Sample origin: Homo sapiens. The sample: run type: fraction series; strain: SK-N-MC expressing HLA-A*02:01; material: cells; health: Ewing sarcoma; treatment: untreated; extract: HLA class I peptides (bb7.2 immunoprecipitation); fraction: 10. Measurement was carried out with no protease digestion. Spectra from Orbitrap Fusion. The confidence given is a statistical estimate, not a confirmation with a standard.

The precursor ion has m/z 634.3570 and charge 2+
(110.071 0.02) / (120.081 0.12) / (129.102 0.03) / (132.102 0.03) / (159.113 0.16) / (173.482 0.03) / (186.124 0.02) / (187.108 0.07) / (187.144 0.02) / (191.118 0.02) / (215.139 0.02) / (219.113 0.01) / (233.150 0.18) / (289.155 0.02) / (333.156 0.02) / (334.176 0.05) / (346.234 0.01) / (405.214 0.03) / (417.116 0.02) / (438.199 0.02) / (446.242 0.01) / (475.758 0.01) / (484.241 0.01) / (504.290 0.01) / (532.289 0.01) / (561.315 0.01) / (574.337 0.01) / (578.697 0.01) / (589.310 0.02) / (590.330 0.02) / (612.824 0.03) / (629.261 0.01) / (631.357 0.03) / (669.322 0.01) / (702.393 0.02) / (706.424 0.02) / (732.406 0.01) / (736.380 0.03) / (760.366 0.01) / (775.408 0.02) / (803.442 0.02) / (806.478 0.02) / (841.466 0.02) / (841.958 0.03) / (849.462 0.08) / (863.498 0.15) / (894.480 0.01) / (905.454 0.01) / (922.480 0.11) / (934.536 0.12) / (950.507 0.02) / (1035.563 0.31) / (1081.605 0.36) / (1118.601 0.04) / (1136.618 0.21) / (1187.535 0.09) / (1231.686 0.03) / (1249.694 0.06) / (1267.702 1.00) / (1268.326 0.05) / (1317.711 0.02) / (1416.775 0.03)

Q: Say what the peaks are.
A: 1267.702 prec+ | 1081.605 y10+ | 1035.563 b10+ | 1136.618 b11+ | 233.150 y2+ | 159.113 a2+ | 863.498 y8+ | 120.081 imm F | 934.536 y9+ | 922.480 b9+ | 187.108 b2+ | 334.176 b3+ | 1118.601 b11-H2O+ | 405.214 b4+ | 132.102 y1+ | 590.330 b6+ | 215.139 y2-H2O+ | 333.156 internal QGF | 775.408 b8+ | 186.124 internal GK | 806.478 y7+ | 191.118 internal FA-CO | 446.242 internal QGFI | 346.234 y3+ | 219.113 internal FA | 894.480 a9+ | 905.454 b9-NH3+

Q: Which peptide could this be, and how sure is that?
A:
1. SVFAGKQGFITL [99%]

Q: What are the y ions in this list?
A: y1, y2, y3, y7, y8, y9 and y10.